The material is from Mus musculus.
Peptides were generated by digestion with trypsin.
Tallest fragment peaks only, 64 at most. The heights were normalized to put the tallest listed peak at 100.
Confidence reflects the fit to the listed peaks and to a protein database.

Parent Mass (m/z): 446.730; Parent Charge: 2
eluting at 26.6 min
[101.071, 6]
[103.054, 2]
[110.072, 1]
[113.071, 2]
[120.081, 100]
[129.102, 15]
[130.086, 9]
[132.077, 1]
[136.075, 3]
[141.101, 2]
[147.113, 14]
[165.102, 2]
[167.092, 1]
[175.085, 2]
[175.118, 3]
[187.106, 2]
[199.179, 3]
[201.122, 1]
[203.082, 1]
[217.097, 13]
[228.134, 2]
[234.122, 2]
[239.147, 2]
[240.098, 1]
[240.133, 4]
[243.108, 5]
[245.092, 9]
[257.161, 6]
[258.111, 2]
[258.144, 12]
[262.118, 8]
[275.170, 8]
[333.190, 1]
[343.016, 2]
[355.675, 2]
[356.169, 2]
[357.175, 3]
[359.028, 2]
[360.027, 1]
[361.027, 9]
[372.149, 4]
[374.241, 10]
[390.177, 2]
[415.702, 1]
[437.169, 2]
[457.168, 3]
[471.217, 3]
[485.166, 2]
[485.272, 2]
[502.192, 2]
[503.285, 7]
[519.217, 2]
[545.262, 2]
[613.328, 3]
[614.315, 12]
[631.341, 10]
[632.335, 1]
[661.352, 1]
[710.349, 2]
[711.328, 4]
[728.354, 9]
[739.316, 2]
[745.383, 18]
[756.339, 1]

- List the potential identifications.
  * FNQEVQK | confident

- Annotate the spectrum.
  147.11,y1
275.17,y2
374.24,y3
503.29,y4
631.34,y5
745.38,y6
262.12,b2
390.18,b3
519.22,b4
129.10,y1-H2O
130.09,y1-NH3
257.16,y2-H2O
258.14,y2-NH3
485.27,y4-H2O
613.33,y5-H2O
614.32,y5-NH3
728.35,y6-NH3
245.09,b2-NH3
502.19,b4-NH3
234.12,a2
228.13,internal VQ
240.10,internal QE-H2O
243.11,internal NQ
258.11,internal QE
357.18,internal QEV
372.15,internal NQE
471.22,internal NQEV
101.07,Imm-Q
120.08,Imm-F

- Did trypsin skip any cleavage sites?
  No.

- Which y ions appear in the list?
  y1, y2, y3, y4, y5 and y6.

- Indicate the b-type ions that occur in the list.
  b2, b3 and b4.

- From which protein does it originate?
  Glutathione hydrolase 5 proenzyme (Ggt5, Q9Z2A9), residues 521 to 527.